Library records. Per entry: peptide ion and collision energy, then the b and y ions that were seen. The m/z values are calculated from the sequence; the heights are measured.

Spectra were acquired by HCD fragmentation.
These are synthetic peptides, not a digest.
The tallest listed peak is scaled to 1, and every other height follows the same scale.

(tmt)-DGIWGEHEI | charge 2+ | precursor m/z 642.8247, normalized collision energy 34
| 1024.505 | 0.040 | [b7+]
| 887.446 | 1.000 | [b6+]
| 770.347 | 0.020 | [y6+]
| 758.403 | 0.280 | [b5+]
| 701.382 | 0.190 | [b4+]
| 584.267 | 0.040 | [y5+]
| 577.277 | 0.580 | [b8++]
| 515.303 | 0.360 | [b3+]
| 512.756 | 0.960 | [b7++]
| 402.219 | 0.060 | [b2+]
| 398.203 | 0.240 | [y3+]
| 345.197 | 0.190 | [b1+]
| 261.145 | 0.010 | [y2+]
| 132.102 | 0.040 | [y1+]

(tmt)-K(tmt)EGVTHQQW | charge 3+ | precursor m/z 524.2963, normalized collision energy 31
| 1110.667 | 0.020 | [b6+]
| 973.608 | 0.080 | [b5+]
| 872.561 | 0.030 | [b4+]
| 773.492 | 0.010 | [b3+]
| 683.896 | 0.060 | [b8++]
| 619.867 | 0.510 | [b7++]
| 555.837 | 1.000 | [b6++]
| 487.308 | 0.400 | [b5++]
| 461.214 | 0.020 | [y3+]
| 436.784 | 0.080 | [b4++]
| 387.250 | 0.020 | [b3++]
| 358.739 | 0.030 | [b2++]
| 333.156 | 0.060 | [y2+]
| 205.097 | 0.090 | [y1+]

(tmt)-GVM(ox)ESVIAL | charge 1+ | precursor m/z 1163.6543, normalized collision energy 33
| 1032.560 | 0.362 | [b8+]
| 961.523 | 0.759 | [b7+]
| 848.439 | 1.000 | [b6+]
| 749.370 | 0.741 | [b5+]
| 662.338 | 0.310 | [b4+]
| 631.366 | 0.034 | [y6+]
| 533.295 | 0.190 | [b3+]
| 386.260 | 0.604 | [b2+]
| 287.192 | 0.207 | [b1+]

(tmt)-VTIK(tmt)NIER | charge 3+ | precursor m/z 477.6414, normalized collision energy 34
| 628.903 | 1.000 | [b7++]
| 564.381 | 0.366 | [b6++]
| 551.843 | 0.293 | [y7++]
| 543.370 | 0.024 | [b3+]
| 531.289 | 0.049 | [y4+]
| 507.839 | 0.708 | [b5++]
| 501.319 | 0.073 | [y6++]
| 450.818 | 0.342 | [b4++]
| 444.777 | 0.024 | [y5++]
| 430.286 | 0.098 | [b2+]
| 329.239 | 0.146 | [b1+]
| 304.162 | 0.024 | [y2+]
| 175.119 | 1.000 | [y1+]